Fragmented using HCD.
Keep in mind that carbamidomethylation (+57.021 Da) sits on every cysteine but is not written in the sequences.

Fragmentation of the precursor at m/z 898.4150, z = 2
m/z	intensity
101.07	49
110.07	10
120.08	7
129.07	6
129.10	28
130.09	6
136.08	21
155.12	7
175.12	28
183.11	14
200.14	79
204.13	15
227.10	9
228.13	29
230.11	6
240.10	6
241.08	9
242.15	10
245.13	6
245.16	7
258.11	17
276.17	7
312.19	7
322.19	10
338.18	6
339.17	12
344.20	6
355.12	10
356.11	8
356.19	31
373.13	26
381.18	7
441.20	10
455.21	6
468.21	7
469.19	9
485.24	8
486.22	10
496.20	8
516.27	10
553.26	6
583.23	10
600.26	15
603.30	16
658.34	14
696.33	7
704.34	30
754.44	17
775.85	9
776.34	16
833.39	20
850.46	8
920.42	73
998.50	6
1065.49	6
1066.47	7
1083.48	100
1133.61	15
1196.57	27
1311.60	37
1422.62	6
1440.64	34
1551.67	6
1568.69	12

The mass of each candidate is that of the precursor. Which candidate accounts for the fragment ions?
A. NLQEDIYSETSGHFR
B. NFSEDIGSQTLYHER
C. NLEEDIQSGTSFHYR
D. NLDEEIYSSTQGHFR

A. A count of matched b and y ions gives 16 for A, 1 for B, 5 for C and 5 for D.

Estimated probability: 0.99
Peak identities: 101.07 is imm. Q, 110.07 is imm. H, 120.08 is imm. F, 136.08 is imm. Y, 175.12 is y1, 200.14 is a2, 228.13 is b2, 230.11 is QE-CO internal, 240.10 is QE-H2O internal, 242.15 is LQ internal, 258.11 is QE internal, 322.19 is y2, 338.18 is b3-H2O, 339.17 is b3-NH3, 355.12 is QED-H2O internal, 356.19 is b3, 373.13 is QED internal, 468.21 is b4-NH3, 485.24 is b4, 486.22 is LQED internal, 516.27 is y4, 583.23 is b5-NH3, 600.26 is b5, 603.30 is y5, 696.33 is b6-NH3, 704.34 is y6, 775.85 is y13-H2O^2, 776.34 is y13-NH3^2, 833.39 is y7, 920.42 is y8, 1083.48 is y9, 1196.57 is y10, 1311.60 is y11, 1422.62 is y12-H2O, 1440.64 is y12, 1551.67 is y13-NH3, 1568.69 is y13